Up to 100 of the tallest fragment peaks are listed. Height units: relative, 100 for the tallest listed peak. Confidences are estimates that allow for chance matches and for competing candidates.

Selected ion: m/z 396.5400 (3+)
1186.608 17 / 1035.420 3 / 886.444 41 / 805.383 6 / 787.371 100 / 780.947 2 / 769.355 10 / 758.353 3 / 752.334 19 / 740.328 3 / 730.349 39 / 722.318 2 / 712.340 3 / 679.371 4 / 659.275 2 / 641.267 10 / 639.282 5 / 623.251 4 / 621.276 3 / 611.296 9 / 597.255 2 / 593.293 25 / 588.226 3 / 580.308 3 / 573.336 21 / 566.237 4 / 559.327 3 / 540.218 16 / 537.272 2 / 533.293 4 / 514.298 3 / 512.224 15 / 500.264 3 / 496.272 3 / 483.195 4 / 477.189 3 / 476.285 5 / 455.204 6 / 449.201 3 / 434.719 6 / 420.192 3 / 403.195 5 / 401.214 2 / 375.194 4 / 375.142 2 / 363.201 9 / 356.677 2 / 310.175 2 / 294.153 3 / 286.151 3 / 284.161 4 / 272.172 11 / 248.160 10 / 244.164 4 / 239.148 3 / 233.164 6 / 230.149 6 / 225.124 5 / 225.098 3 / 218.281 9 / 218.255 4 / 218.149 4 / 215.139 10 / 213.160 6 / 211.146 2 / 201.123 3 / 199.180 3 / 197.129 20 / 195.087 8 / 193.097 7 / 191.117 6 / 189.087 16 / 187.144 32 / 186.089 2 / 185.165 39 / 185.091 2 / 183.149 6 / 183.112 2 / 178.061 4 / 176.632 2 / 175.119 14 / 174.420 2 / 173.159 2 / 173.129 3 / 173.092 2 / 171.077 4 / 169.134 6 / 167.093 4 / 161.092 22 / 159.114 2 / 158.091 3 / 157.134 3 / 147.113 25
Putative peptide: [+42.0106]-MKRHEM[+15.9949]VAK
Confidence: 75%
Next best: MK[+42.0106]RHEM[+15.9949]VAK (10%); other (15%)
Precursor neutral mass: 1186.598 Da
Peak annotations for the leading candidate:
ion	m/z
y1	147.113
y3^2	159.114
y2-17	201.123
y2	218.149
y6-18^2	356.677
y7-18^2	434.719
y5	593.293
y6-18	712.340
y6	730.349
y7	886.444

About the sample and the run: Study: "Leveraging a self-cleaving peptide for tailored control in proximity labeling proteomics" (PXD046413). The analysed material came from Homo sapiens. The proteins were cleaved with trypsin. Measured on Q Exactive HF. The software merged each recognised isotope cluster into one peak at charge 1.